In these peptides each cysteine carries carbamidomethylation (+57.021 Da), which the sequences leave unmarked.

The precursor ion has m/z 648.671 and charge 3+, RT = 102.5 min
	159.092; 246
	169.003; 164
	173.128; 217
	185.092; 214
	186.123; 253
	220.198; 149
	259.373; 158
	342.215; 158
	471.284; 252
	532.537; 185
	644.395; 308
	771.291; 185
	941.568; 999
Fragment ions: {"159.092": "immonium W", "185.092": "int PS", "186.123": "int GK", "471.284": "y9^2", "644.395": "y6", "771.291": "b7-H2O", "941.568": "y9"}
First choice: WEEGGETLTPSLDLVGKI, tentative
Precursor neutral mass: 1942.991 Da

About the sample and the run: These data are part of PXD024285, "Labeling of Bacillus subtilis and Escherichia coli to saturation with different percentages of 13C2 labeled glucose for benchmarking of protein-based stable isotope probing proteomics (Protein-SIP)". The study covers Escherichia coli and Bacillus subtilis subsp. subtilis 6051-HGW. Benchmark for protein-based stable isotope probing: Escherichia coli and Bacillus subtilis pure cultures were grown to saturation labeling with glucose in which 0 to 10% was replaced by single-carbon labeled 13C2 glucose (eight levels, triplicate cultures). Proteomes were measured to test algorithms estimating 13C content of peptides. The sample: strain: ATCC 6051; material: cells; medium: Bacillus minimal medium with glucose; treatment: glucose-2-13C labeling; dose: 0% 13C2 glucose (natural abundance). Protein cleavage by trypsin. Measured on Q Exactive Plus (HCD).